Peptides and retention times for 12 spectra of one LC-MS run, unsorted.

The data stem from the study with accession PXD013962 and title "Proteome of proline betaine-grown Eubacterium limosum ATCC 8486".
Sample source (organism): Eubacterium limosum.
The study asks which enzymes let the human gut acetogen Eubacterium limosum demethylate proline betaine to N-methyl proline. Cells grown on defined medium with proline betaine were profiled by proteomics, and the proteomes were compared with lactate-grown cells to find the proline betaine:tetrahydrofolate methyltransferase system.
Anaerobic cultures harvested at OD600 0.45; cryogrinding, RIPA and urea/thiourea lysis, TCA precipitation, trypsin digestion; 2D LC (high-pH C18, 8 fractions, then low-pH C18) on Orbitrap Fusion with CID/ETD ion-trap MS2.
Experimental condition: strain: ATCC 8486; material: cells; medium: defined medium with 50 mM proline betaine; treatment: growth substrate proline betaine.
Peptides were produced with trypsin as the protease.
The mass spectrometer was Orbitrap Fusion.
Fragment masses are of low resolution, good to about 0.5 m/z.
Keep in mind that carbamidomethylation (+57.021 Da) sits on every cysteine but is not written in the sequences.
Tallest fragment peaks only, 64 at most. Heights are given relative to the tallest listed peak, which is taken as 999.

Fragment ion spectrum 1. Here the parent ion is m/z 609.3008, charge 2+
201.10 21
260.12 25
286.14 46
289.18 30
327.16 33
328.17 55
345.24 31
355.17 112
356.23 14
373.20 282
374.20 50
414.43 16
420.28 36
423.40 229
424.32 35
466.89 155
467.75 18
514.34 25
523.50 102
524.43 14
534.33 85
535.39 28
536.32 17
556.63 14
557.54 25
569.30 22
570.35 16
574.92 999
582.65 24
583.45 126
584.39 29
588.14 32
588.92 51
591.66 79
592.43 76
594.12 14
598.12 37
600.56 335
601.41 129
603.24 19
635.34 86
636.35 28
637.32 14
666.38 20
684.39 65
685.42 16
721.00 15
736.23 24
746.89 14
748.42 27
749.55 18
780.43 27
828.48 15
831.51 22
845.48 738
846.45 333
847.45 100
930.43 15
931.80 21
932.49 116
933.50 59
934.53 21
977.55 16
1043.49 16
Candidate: GDLSPLTNMNR (0.99)
Interpreted peaks:
b3	286.14
y2	289.18
a4	345.24
b4-H2O	355.17
b4-H2O M+1	356.23
b4	373.20
b4 M+1	374.20
y3	420.28
y7 2+	423.40
y8 2+	466.89
y9 2+	523.50
y4	534.33
y4 M+1	535.39
b6	583.45
b6 M+1	584.39
precursor-H2O 2+	600.56
y5	635.34
y5 M+1	636.35
b7-H2O	666.38
b7	684.39
b7 M+1	685.42
y6	748.42
b8-H2O	780.43
y7	845.48
y7 M+1	846.45
y8	932.49
y8 M+1	933.50
b10	1043.49
Recorded at 25.4 min

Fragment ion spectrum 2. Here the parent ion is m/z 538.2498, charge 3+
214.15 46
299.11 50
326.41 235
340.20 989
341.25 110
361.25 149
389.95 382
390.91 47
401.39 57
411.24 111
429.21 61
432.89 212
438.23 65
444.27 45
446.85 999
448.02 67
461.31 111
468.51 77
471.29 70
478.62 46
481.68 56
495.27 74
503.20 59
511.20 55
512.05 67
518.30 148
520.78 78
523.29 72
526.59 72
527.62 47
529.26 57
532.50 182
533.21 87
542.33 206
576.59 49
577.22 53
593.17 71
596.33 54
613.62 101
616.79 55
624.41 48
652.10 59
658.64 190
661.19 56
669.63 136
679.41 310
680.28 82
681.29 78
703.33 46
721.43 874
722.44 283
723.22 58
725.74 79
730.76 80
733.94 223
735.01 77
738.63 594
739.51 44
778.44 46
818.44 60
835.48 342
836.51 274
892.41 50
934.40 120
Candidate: HCMIHVNPYGQEK (0.99)
Interpreted peaks:
b5 2+	340.20
y6 2+	361.25
b6 2+	389.95
b3-H2O	411.24
b3	429.21
y4-NH3	444.27
b7 2+	446.85
y4	461.31
b8 2+	495.27
precursor-H2O 3+	532.50
b4	542.33
y5	624.41
y11 2+	658.64
b11 2+	669.63
b5	679.41
b5 M+1	680.28
y6	721.43
y6 M+1	722.44
b12 2+	733.94
y12 2+	738.63
b6	778.44
y7	835.48
b7	892.41
y8	934.40
Recorded at 20.0 min

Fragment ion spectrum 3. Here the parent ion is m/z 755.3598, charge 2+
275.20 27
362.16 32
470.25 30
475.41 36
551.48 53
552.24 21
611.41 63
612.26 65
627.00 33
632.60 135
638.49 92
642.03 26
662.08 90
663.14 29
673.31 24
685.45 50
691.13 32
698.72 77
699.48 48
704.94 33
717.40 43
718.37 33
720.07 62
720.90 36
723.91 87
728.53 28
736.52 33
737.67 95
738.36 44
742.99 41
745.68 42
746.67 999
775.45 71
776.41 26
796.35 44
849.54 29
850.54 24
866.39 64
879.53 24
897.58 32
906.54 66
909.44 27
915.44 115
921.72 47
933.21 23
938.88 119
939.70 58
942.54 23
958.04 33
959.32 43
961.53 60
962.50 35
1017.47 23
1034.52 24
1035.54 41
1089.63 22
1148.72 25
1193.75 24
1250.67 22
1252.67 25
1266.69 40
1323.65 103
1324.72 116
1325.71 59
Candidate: EQYQWHYLNTK (0.99)
Interpreted peaks:
y3	362.16
y4	475.41
y5	638.49
b5-H2O	717.40
precursor-H2O 2+	746.67
y6	775.45
y6 M+1	776.41
y7	961.53
y7 M+1	962.50
b7-H2O	1017.47
b7	1035.54
y8	1089.63
b8	1148.72
y9	1252.67
Recorded at 24.5 min

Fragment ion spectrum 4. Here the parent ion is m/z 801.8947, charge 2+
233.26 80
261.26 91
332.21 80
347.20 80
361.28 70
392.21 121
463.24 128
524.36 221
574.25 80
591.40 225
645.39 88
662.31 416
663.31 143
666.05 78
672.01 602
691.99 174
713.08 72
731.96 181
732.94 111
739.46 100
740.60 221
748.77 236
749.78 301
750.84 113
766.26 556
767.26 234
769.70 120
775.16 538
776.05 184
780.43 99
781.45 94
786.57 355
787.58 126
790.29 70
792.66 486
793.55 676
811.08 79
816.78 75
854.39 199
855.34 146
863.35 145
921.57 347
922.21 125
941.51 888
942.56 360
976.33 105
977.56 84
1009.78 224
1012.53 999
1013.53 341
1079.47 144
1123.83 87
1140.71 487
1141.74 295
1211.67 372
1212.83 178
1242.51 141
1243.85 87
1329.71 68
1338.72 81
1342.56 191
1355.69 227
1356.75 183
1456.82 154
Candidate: FLMAQASNSEYLTK (0.99)
Interpreted peaks:
a2	233.26
b2	261.26
y3	361.28
b3	392.21
b4	463.24
y4	524.36
b5-NH3	574.25
b5	591.40
b6-NH3	645.39
b6	662.31
b6 M+1	663.31
y12 2+	672.01
y6	740.60
precursor-H2O 2+	792.66
y7	854.39
b8	863.35
y8	941.51
y8 M+1	942.56
y9	1012.53
y9 M+1	1013.53
b10	1079.47
y10	1140.71
y10 M+1	1141.74
y11	1211.67
y11 M+1	1212.83
b11	1242.51
b12-NH3	1338.72
y12	1342.56
b12	1355.69
b12 M+1	1356.75
b13	1456.82
Recorded at 27.6 min

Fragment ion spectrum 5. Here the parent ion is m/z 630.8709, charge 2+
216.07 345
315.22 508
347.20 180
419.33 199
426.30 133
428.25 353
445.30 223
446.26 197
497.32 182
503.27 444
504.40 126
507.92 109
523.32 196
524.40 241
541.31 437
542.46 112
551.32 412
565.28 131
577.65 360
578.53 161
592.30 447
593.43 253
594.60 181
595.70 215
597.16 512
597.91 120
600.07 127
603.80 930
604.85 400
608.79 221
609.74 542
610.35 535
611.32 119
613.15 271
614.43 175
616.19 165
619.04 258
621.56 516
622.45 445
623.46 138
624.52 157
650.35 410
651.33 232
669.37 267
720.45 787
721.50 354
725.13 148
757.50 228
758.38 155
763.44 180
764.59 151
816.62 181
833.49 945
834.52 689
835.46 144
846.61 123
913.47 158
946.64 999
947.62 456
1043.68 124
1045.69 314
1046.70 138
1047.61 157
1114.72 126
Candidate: TNVLIQFNLAK (0.99)
Interpreted peaks:
b2	216.07
b3	315.22
b4	428.25
y4	445.30
b5-H2O or y9 2+	523.32
b5-NH3	524.40
b5	541.31
b5 M+1	542.46
y5	592.30
precursor-H2O 2+	621.56
b6	669.37
y6	720.45
y6 M+1	721.50
y7	833.49
b8-NH3	913.47
y8	946.64
y8 M+1	947.62
b9	1043.68
y9	1045.69
y9 M+1	1046.70
b10	1114.72
Recorded at 31.7 min

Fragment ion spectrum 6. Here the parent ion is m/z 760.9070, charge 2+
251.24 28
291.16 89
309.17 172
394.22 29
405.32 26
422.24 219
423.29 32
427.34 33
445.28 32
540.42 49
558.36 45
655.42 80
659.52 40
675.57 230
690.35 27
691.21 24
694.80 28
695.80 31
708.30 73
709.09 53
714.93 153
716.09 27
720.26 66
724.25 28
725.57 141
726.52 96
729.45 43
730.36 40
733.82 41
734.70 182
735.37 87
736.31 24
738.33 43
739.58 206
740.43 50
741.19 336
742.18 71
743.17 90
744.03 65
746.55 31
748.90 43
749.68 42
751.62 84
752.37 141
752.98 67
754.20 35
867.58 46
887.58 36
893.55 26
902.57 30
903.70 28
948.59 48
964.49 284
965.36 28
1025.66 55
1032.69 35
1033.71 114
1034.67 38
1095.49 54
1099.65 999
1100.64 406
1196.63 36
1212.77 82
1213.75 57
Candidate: NGHIPDVEGIISAAK (0.99)
Interpreted peaks:
b3-H2O	291.16
b3	309.17
a4	394.22
b4-NH3	405.32
b4	422.24
b4 M+1	423.29
y7	659.52
y13 2+	675.57
y9	887.58
b9-NH3	902.57
b10	1032.69
y11	1099.65
y11 M+1	1100.64
y12	1212.77
y12 M+1	1213.75
Recorded at 28.7 min

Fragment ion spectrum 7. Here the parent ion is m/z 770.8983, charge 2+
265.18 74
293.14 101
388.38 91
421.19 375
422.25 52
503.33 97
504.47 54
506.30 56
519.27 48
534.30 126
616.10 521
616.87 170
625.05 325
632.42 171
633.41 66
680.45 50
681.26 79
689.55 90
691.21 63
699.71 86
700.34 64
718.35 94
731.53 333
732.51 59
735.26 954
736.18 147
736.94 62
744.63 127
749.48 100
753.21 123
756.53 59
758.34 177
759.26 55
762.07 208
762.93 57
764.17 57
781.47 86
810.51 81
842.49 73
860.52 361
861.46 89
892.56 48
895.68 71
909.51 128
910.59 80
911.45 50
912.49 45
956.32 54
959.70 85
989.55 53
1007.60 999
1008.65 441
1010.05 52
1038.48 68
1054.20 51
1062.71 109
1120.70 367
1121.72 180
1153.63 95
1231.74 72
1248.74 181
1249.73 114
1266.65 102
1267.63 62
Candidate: YEQIFEVEDLKK (0.99)
Interpreted peaks:
a2	265.18
b2	293.14
y3	388.38
b3	421.19
b3 M+1	422.25
y4	503.33
a4	506.30
b4	534.30
y10-H2O 2+	616.10
y10 2+	625.05
y5	632.42
y5 M+1	633.41
y11-H2O 2+	680.45
b5	681.26
y11 2+	689.55
y6	731.53
y6 M+1	732.51
precursor-H2O 2+	762.07
b6	810.51
y7-H2O	842.49
y7	860.52
y7 M+1	861.46
b7-NH3	892.56
b7	909.51
b7 M+1	910.59
y8-H2O	989.55
y8	1007.60
y8 M+1	1008.65
b8	1038.48
y9	1120.70
y9 M+1	1121.72
b9	1153.63
y10-NH3	1231.74
y10	1248.74
y10 M+1	1249.73
b10	1266.65
b10 M+1	1267.63
Recorded at 27.5 min

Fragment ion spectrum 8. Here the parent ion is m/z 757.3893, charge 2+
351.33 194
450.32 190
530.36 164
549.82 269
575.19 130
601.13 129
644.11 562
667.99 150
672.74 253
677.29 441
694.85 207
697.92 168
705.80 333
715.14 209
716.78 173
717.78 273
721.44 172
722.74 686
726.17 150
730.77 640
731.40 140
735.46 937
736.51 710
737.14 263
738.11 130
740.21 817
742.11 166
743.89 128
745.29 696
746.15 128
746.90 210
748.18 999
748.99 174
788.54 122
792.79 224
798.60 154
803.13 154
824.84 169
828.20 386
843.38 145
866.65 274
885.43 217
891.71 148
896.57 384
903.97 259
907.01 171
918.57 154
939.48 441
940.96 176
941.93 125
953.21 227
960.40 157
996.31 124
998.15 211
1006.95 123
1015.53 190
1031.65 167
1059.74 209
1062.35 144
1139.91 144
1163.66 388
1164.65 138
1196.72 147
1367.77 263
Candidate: GLM(+15.99)GSLFDQVVGFK (0.99)
Interpreted peaks:
y3	351.33
y4	450.32
b6	575.19
y6	677.29
precursor-H2O 2+	748.18
y8	939.48
y10	1139.91
b11	1163.66
b11 M+1	1164.65
y11	1196.72
b13	1367.77
Recorded at 34.8 min

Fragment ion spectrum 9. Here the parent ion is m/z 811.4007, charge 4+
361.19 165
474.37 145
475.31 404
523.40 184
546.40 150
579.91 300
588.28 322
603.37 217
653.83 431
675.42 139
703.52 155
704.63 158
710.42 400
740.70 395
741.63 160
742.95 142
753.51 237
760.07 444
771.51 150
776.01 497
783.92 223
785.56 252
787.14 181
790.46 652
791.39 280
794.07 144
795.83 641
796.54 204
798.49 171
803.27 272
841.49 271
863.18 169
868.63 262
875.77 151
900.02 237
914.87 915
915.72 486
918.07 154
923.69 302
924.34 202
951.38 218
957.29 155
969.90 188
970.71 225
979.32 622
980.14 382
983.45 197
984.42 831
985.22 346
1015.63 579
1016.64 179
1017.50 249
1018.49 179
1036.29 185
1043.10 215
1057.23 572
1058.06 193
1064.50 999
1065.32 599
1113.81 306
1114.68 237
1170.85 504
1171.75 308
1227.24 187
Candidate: IPGEHNVLNALSCIACSEFLNIDEATVQK (0.99)
Interpreted peaks:
y4	475.31
b10 2+	523.40
y5	546.40
b11 2+	579.91
y6	675.42
b13 2+	703.52
b14 2+	760.07
y7	790.46
y7 M+1	791.39
b15 2+	795.83
y15 2+	863.18
b16 2+	875.77
b18 2+	983.45
y9	1017.50
y9 M+1	1018.49
y18 2+	1043.10
b19 2+	1057.23
b20 2+	1113.81
b21 2+	1170.85
b22 2+	1227.24
Recorded at 39.9 min

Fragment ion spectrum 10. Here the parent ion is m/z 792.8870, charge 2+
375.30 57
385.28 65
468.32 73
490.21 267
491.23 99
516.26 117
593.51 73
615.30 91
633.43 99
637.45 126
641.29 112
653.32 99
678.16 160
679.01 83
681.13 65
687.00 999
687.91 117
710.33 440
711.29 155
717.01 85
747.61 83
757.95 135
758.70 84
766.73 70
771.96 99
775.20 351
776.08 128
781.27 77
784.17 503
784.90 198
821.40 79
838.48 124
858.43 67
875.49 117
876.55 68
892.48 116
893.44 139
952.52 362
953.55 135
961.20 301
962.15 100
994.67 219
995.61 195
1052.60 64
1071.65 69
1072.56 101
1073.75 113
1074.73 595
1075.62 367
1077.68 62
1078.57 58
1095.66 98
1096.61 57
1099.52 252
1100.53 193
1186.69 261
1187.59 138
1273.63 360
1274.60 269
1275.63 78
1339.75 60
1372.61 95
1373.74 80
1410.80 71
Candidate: IVVSSFNQGYDEAR (0.99)
Interpreted peaks:
y3	375.30
b5-H2O	468.32
y4	490.21
y4 M+1	491.23
b6	633.43
y11 2+	637.45
y5	653.32
y12 2+	687.00
y6	710.33
y6 M+1	711.29
b7	747.61
precursor-H2O 2+	784.17
y7-NH3	821.40
y7	838.48
b8-NH3	858.43
b8	875.49
b8 M+1	876.55
y8	952.52
y8 M+1	953.55
b10-H2O	1077.68
b10	1095.66
b10 M+1	1096.61
y9	1099.52
y9 M+1	1100.53
y10	1186.69
y10 M+1	1187.59
y11	1273.63
y11 M+1	1274.60
b12	1339.75
y12	1372.61
y12 M+1	1373.74
b13	1410.80
Recorded at 25.5 min

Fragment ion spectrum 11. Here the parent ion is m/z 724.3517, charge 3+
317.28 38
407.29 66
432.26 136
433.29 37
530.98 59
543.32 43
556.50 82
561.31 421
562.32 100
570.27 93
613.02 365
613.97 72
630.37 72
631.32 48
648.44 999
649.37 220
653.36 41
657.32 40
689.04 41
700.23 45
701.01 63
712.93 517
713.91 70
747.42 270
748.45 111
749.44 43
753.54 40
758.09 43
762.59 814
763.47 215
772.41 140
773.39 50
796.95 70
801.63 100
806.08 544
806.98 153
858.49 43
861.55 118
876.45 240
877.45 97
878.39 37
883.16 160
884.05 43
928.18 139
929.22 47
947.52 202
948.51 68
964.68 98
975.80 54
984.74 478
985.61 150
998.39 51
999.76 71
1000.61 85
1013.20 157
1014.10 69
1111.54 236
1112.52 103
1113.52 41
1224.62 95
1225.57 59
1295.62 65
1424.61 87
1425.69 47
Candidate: ATAYYSDPEILAEVSEDLGK (0.99)
Interpreted peaks:
y3	317.28
b4	407.29
y4	432.26
y4 M+1	433.29
y10 2+	530.98
y5-H2O	543.32
b10 2+	556.50
y5	561.31
y5 M+1	562.32
b5	570.27
b11 2+	613.02
y6-H2O	630.37
y6 or b12 2+	648.44
b6	657.32
b13 2+	712.93
y7	747.42
y7 M+1	748.45
b14-H2O 2+	753.54
y14 2+	758.09
b14 2+	762.59
b7	772.41
b7 M+1	773.39
b15-H2O 2+	796.95
y15 2+	801.63
b15 2+	806.08
y8-H2O	858.49
b16-H2O 2+	861.55
y8	876.45
y8 M+1	877.45
y16 2+	883.16
b17 2+	928.18
y9	947.52
y9 M+1	948.51
y17 2+	964.68
b18 2+	984.74
b9	998.39
b19 2+	1013.20
b10	1111.54
b10 M+1	1112.52
b11	1224.62
b11 M+1	1225.57
b12	1295.62
b13	1424.61
b13 M+1	1425.69
Recorded at 36.6 min

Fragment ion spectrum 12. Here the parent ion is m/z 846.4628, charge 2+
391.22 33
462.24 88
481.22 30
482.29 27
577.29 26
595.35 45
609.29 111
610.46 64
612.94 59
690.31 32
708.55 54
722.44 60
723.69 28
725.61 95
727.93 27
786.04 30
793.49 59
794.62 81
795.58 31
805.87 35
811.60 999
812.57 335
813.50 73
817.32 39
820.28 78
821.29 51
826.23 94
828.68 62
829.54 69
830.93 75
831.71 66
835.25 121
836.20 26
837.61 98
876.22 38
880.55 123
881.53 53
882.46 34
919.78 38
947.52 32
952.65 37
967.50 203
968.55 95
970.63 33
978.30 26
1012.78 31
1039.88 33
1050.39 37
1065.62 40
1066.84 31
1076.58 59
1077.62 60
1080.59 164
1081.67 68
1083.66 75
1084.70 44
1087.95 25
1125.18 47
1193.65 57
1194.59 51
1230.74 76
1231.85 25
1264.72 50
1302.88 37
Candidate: LSNLALLSSAIFAEDK (0.99)
Interpreted peaks:
y3	391.22
y4	462.24
b5-H2O	481.22
b6-NH3	595.35
y5	609.29
b7-NH3	708.55
y6	722.44
b7	725.61
y7	793.49
b8-H2O	794.62
precursor-H2O 2+	837.61
y8	880.55
b10-H2O	952.65
y9	967.50
y9 M+1	968.55
b10	970.63
b11-H2O	1065.62
y10	1080.59
y10 M+1	1081.67
b11	1083.66
b11 M+1	1084.70
y11	1193.65
y11 M+1	1194.59
b12	1230.74
b12 M+1	1231.85
y12	1264.72
Recorded at 37.3 min